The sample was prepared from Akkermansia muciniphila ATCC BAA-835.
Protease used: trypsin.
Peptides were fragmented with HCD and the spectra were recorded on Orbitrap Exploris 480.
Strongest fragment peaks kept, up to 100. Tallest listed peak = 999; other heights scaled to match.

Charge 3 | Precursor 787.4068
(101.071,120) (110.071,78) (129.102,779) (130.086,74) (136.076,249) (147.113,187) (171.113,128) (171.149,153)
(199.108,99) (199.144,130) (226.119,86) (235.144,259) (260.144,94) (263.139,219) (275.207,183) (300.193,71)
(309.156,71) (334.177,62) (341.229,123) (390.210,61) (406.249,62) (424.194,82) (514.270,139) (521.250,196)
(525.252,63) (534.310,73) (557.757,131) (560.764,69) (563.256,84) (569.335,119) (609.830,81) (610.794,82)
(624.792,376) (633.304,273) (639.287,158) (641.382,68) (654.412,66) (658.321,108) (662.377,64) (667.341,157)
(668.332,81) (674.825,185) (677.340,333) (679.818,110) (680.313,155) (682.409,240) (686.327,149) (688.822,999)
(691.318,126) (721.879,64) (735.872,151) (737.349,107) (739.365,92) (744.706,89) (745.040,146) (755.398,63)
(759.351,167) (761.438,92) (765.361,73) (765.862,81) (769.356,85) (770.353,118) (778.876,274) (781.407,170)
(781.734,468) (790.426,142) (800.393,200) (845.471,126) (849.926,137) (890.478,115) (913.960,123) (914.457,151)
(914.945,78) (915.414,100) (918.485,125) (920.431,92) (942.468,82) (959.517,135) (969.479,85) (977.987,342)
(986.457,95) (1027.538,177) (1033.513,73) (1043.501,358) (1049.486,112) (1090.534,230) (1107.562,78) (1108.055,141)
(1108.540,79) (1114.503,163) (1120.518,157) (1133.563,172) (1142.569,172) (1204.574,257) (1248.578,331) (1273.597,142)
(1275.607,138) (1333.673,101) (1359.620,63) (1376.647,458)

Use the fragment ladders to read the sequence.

Precursor m/z 787.4068, charge 3+, neutral mass 2359.199 Da.

Reading from the C-terminal end, the y series starts at water plus a proton (19.018):
y1 147.113: +128.095 = K
y2 275.207: +128.094 = K
y3 406.249: +131.042 = M
y? 534.310: +128.061 = a gap, perhaps Q, or A + G
y? 662.377: +128.067 = Q
y? 761.438: +99.061 = V
y? 890.478: +129.040 = E
y? 1027.538: +137.060 = H
y? 1142.569: +115.031 = D
y? 1273.597: +131.028 = M
Difference between MH+ and the last y ion: 1086.61 = a stretch of undetermined residues

Start at 1.007 (a proton) and follow the b series from the N-terminus:
b? 341.229: +340.222 = a stretch of undetermined residues
b? 682.409: +341.180 = a stretch of undetermined residues
b? 845.471: +163.062 = Y
b? 959.517: +114.046 = N
b? 1333.673: +374.156 = a stretch of undetermined residues

b 959.517 plus y 1273.597 differs from the neutral mass plus two protons by 128.10 = K

What the steps support is <gap 340.222><gap 341.180>YNKMDHEVQ<gap 128.061>MKK; they leave the rest open.

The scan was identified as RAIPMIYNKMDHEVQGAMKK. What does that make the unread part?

340.222 Da is RAI, whose residues add up to 340.222.
341.180 Da is PMI, whose residues add up to 341.177.
128.061 Da is GA, whose residues add up to 128.059.
Calculated mass 2359.196 Da; observed 2359.199 Da.

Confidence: very high
Explained peaks: 101.07 Q immonium, 110.07 H immonium, 129.10 y1-H2O, 130.09 y1-NH3, 136.08 Y immonium, 147.11 y1, 275.21 y2, 341.23 b3, 406.25 y3, 514.27 y9²⁺, 534.31 y5, 609.83 b10²⁺, 654.41 a6, 662.38 y6, 667.34 b11²⁺, 682.41 b6, 735.87 b12²⁺, 761.44 y7, 781.41 parent-H2O³⁺, 781.73 parent-NH3³⁺, 800.39 b13²⁺, 845.47 b7, 849.93 b14²⁺, 890.48 y8, 913.96 b15²⁺, 914.46 b15²⁺ 13C, 942.47 b16²⁺, 959.52 b8, 969.48 b17-NH3²⁺, 977.99 b17²⁺, 1027.54 y9, 1043.50 b18²⁺, 1107.56 b19²⁺, 1108.06 b19²⁺ 13C, 1142.57 y10, 1273.60 y11, 1333.67 b11
Probable second peptide in the scan: VVTANGDQLGVMNTR/2 at m/z 787.90, with 199.14 b2, 300.19 b3, 390.21 y3, 521.25 y4, 677.34 y6, 790.43 y7, 918.49 y8, 1033.51 y9, 1090.53 y10, 1204.57 y11, 1275.61 y12